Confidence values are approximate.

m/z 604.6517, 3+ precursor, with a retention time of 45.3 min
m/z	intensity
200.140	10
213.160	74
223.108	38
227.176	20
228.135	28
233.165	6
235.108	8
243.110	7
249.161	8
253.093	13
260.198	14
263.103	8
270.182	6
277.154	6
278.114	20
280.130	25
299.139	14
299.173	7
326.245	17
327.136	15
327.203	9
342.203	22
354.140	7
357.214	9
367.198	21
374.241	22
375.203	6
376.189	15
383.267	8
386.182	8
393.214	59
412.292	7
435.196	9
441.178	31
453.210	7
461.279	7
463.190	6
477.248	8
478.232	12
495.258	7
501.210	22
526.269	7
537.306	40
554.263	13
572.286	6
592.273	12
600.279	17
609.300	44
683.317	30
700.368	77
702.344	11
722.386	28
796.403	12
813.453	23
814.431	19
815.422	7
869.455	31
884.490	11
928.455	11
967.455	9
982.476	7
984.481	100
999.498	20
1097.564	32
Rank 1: FTHDVTLNALYYNIK (99%)
PTMs: none
Theoretical neutral mass: 1810.9254 Da
Error: +4.3 ppm
Bonds covered: 9 of 14
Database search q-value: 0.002
Termini: one end was not made by the enzyme
Order not fixed by the main ion series: F1-H3, T6-N8, I14-K15
Ion assignments: y2 260.198, int(LNA) 299.173, int(THD) 354.140, y3-17 357.214, y3 374.241, b3 386.182, int(YYN) 441.178, int(THDV) 453.210, b4 501.210, y4 537.306, int(LYYN) 554.263, a5 572.286, b5 600.279, b6-18 683.317, y5 700.368, b7-18 796.403, y6 813.453, y7 884.490, b8 928.455, b9 999.498

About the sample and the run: The sample comes from Galleria mellonella. The study asks whether wax worm (Galleria mellonella larva) saliva and its enzymes oxidize and depolymerize polyethylene. Saliva proteins were profiled by shotgun proteomics, and fractions from size exclusion and ion exchange chromatography were analysed to narrow down candidate oxidases. Sample conditions: material: saliva; time: larva; medium: beeswax. The proteins underwent trypsin digestion. Instrument for these spectra: Q Exactive HF.